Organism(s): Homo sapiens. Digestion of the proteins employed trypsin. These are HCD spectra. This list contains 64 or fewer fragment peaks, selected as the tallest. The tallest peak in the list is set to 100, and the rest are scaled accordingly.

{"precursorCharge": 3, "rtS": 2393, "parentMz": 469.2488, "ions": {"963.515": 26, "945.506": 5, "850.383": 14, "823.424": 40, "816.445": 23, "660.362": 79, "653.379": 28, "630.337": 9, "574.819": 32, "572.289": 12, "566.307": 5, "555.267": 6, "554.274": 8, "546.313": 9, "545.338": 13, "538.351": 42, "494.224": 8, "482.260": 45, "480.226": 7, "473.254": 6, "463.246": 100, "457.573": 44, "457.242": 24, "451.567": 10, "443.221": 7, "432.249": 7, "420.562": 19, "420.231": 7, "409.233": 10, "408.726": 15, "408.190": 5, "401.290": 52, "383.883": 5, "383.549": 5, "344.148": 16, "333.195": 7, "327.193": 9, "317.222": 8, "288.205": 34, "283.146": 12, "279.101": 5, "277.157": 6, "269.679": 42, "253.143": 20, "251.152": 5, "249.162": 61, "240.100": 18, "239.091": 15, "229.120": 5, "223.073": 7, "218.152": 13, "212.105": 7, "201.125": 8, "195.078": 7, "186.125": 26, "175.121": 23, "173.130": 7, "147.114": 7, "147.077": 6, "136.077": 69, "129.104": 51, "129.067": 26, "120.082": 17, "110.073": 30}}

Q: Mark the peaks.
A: y1 +R (175.12), y2 +L (288.21), y3 +L (401.29), y4 +H (538.35), y4(2+) (269.68), y5 +D (653.38), y5(2+) (327.19), y6 +Y (816.45), y6(2+) (408.73), y7 +F (963.52), y7(2+) (482.26), y8(2+) +K (546.31), y9(2+) +G (574.82), y9(3+) (383.55), y7-18 (945.51), y7-18(2+) (473.25), y9-17(2+) (566.31), y10-17(2+) (630.34), b2-18 (240.10), b5-18 (572.29), b7-18 (850.38), b8-18(2+) (494.22), parent-18(3+) (463.25), internal GK (186.13), internal HL (251.15), internal YD (279.10), internal GKF (333.20), imm H (110.07), imm F (120.08), imm Y (136.08), y9(3+)+i (383.88)

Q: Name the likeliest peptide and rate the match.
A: EQGKFYDHLLR
Confidence in the match: 0.99